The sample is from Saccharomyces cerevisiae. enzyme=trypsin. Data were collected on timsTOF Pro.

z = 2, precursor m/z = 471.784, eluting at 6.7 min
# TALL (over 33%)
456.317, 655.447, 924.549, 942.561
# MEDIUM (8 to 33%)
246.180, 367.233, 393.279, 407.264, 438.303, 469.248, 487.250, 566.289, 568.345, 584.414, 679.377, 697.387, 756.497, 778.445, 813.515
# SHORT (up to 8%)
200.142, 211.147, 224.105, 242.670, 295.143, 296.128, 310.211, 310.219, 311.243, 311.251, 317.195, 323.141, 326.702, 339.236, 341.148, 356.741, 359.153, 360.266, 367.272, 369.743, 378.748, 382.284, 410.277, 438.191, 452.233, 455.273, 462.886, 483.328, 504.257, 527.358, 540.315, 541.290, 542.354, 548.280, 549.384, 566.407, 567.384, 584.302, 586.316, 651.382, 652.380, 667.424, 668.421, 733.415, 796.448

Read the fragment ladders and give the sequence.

The precursor sits at m/z 471.784 with charge 2+, so the neutral mass is 941.553 Da.

y series from the C-terminal end, starting value H2O + H+ (19.018):
y2 246.180: +227.162 = maybe K + V; order not shown
y4 456.317: +210.137 = maybe L/I + P; order not shown
y5 584.414: +128.097 = K
y6 655.447: +71.033 = A
y7 756.497: +101.050 = T
y8 813.515: +57.018 = G
Last y ion to MH+: 129.05 = E

b series (read from the N-terminus; start 1.007, a proton):
b? 359.153: +358.146 = a gap that this step does not resolve
b? 487.250: +128.097 = K
b? 584.302: +97.052 = P
b? 697.387: +113.085 = L/I
b? 796.448: +99.061 = V
From: last b ion; to: whole peptide (MH+ - H2O); difference: 128.10 = K

Peptide matched to the spectrum: EGTAKPIVK, computed mass 941.555 Da. The mass differences alone cannot distinguish L from I.

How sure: 99%
What each peak is: precursor at 942.56, y4 at 456.32, y6 at 655.45, b7 at 697.39, b7-H2O at 679.38, y5 at 584.41, b8-H2O at 778.45, y7 at 756.50, b6-H2O at 566.29, y8 2+ at 407.26, y4-H2O at 438.30, b5 at 487.25, y2 at 246.18, y8 at 813.52, internal PIV at 310.21, b4-H2O at 341.15, y7-H2O 2+ at 369.74, b8 at 796.45, internal KPI at 339.24, b6 at 584.30, y7 2+ at 378.75, y5-NH3 at 567.38, internal AKPI at 410.28, b4 at 359.15